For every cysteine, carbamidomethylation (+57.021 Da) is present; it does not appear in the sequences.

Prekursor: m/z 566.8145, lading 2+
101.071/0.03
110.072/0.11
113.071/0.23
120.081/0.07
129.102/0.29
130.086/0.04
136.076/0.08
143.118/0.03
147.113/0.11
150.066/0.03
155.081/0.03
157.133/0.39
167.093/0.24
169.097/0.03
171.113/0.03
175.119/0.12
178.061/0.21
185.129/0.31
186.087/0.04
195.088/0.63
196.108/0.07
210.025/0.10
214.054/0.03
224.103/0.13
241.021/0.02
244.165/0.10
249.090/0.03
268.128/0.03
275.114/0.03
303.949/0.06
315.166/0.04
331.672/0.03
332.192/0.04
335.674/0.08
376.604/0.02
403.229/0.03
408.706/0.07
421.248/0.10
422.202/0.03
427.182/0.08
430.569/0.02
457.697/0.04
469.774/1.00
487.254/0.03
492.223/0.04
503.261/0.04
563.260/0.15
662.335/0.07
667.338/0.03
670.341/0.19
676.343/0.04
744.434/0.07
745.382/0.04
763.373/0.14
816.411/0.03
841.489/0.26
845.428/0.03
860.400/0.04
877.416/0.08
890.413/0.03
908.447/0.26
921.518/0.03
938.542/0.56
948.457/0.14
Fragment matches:
ion	m/z
y1	175.119
y6	744.434
y7	841.489
y7^2+	421.248
y8	938.542
y8^2+	469.774
b2	195.088
y8-NH3	921.518
a2	167.093
immonium Q	101.071
immonium H	110.072
ID: GHPPTQILNR
How sure: 90%
Other possibilities: n/a
Chemical formula: C49H81N17O14 | Theoretical neutral mass: 1131.6149 Da | Precursor mass error: -0.4 ppm | Explained intensity: 42% | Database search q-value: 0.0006 | Protein: OTU domain-containing protein 4 (Otud4, B2RRE7) | Position in protein: 955-964 | Residues whose order the peaks leave open: G1-H2, T5-N9

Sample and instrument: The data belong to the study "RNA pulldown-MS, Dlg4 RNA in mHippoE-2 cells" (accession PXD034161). Material from Mus musculus was analysed. The sample: strain: mHippoE-2; material: hippocampal cell line lysate; extract: RNA pulldown, streptavidin-agarose, biotin elution. enzyme=trypsin. Run on Q Exactive HF.